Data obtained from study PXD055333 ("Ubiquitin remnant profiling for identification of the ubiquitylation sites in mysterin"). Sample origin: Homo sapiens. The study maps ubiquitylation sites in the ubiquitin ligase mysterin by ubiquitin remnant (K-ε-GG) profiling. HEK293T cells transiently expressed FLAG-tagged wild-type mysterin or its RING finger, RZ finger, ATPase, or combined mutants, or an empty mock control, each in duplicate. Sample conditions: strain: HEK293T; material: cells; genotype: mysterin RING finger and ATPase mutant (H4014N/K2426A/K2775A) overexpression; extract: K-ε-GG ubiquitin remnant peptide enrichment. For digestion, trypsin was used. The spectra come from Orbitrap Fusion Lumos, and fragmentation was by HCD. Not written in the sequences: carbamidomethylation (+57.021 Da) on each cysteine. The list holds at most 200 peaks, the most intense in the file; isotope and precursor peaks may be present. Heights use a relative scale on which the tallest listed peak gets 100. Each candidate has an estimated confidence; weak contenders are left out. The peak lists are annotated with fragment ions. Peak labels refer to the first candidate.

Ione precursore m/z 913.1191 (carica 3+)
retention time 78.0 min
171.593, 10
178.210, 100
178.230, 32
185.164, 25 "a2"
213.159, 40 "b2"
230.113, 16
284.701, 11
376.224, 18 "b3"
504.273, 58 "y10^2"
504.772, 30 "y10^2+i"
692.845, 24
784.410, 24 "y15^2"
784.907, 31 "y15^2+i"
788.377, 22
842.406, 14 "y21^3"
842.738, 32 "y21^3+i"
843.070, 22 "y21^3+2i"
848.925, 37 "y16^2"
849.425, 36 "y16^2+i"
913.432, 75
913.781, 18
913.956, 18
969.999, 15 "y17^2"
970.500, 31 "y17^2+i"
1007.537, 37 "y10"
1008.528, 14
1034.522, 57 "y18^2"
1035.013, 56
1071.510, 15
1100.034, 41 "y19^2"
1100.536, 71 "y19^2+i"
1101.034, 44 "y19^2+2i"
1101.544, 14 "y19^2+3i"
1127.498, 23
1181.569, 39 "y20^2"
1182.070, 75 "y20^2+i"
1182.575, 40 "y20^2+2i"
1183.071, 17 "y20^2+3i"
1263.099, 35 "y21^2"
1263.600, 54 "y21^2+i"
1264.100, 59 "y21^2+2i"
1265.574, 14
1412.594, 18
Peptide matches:
- VLYYMEK(gg)ELANFDPSRPGPPSGR 0.90
Modified residues: a diglycine remnant of ubiquitin on K7 | Theoretical neutral mass: 2736.3330 Da | Precursor error: +0.9 ppm | Intensity explained: 68% | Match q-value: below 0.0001 | From protein: Lipolysis-stimulated lipoprotein receptor (LSR, Q86X29) | Position in protein: 404-426 | Protein's organism: Homo sapiens | Observed mass: 2736.335 Da